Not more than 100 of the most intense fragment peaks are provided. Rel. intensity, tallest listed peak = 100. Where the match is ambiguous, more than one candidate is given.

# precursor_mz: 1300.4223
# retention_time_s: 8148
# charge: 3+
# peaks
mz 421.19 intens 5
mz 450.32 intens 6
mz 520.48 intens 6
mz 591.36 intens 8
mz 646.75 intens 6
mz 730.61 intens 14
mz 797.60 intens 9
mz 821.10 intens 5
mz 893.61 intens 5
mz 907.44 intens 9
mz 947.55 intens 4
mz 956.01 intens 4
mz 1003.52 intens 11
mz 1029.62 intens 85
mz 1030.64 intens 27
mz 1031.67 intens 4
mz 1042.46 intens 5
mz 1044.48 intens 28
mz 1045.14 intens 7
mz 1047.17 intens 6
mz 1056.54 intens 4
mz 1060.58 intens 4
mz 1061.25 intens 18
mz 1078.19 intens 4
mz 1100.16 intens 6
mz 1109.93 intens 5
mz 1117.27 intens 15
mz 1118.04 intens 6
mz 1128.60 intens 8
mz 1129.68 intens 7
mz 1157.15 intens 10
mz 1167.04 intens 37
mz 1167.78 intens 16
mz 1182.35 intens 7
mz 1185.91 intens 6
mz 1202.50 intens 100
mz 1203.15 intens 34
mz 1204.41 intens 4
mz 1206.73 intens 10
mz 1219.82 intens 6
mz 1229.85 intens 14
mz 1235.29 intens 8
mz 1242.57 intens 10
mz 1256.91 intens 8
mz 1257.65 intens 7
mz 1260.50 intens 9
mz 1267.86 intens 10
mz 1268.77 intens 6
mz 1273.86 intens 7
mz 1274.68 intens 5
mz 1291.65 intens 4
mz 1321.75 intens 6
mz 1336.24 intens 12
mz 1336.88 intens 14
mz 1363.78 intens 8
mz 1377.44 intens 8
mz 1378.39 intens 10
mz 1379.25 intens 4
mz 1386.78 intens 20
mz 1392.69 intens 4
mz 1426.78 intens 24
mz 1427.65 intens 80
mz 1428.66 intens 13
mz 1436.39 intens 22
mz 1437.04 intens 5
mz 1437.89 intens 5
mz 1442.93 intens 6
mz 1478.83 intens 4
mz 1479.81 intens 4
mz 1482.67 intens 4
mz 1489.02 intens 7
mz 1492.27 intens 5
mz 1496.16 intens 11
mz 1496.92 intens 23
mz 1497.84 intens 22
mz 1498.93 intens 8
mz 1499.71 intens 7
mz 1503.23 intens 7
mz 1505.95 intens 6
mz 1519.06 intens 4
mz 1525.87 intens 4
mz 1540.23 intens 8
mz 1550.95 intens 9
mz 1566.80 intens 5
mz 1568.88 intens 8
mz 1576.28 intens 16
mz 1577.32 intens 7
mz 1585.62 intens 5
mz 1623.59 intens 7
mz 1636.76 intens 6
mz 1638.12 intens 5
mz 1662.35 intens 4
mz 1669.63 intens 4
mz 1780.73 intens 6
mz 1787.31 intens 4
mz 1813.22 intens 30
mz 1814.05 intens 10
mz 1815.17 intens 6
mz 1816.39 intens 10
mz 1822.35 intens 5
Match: (tmt)-EPVRAPAVAVAPTPVQPPIIVAPVATVPAMPQEK(tmt)
Probability correct: 0.90
Monoisotopic mass: 3898.2524 Da
Precursor mass error: -1.9 ppm
Bond coverage: 11 of 33
Taxon: Homo sapiens
Measured neutral mass: 3898.245 Da
Peaks accounted for: [(1202.50, "b22 2+"), (1029.62, "y7"), (1167.04, "b21 2+"), (1813.22, "b16"), (1044.48, "y18 2+"), (1030.64, "y7 iso1"), (1496.92, "y12"), (1497.84, "y12 iso1"), (1386.78, "b26 2+"), (1117.27, "b20 2+"), (1229.85, "y9"), (730.61, "y4"), (1336.24, "b25 2+"), (1814.05, "b16 iso1"), (907.44, "b16 2+"), (1550.95, "y13-NH3"), (1377.44, "b26-H2O 2+"), (1256.91, "y22 2+"), (1273.86, "b11-NH3"), (1489.02, "b13"), (1219.82, "b10"), (1585.62, "b30 2+"), (1274.68, "b11-NH3 iso1")]

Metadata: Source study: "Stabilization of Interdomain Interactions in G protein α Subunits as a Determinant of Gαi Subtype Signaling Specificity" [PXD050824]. Sampled organism(s): Homo sapiens. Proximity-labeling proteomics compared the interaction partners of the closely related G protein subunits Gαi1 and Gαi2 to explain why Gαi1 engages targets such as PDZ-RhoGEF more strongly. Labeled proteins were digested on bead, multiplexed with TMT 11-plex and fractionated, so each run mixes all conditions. The digestion used trypsin. Instrument: Orbitrap Fusion (fragmentation by CID). Low-resolution MS/MS; allow 0.5 m/z on fragment masses.